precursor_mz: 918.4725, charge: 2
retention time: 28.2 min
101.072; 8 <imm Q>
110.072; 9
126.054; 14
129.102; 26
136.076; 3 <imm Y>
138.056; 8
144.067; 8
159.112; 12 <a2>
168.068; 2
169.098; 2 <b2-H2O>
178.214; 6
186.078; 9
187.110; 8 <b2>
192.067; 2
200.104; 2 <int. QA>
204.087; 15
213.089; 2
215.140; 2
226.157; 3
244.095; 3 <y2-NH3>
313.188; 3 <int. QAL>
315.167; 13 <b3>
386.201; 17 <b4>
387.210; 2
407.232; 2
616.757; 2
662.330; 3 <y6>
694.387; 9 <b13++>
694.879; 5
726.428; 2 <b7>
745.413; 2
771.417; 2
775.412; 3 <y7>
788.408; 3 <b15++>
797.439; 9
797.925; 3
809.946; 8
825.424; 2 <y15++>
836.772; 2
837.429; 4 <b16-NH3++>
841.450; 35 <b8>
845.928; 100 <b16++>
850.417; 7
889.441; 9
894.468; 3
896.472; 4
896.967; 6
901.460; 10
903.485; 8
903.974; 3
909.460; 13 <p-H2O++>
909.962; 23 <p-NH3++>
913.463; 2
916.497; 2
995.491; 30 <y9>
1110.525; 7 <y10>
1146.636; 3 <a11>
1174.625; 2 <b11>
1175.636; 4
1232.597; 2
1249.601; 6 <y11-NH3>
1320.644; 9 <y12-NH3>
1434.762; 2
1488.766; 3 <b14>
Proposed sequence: SVQALARDGYLGRTSDQ-[-0.9840] (firm)
PTMs: amidation on the C-terminus
Matched intensity: 61%
Cleavages seen: 11 of 16
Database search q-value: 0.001
Observed mass: 1834.930 Da
Order taken from the database: S1-V2, L5-R7, G9-Y10, G12-R13

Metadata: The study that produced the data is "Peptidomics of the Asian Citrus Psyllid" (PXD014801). organism=Diaphorina citri. Protease: none. Acquired on Orbitrap Fusion Lumos.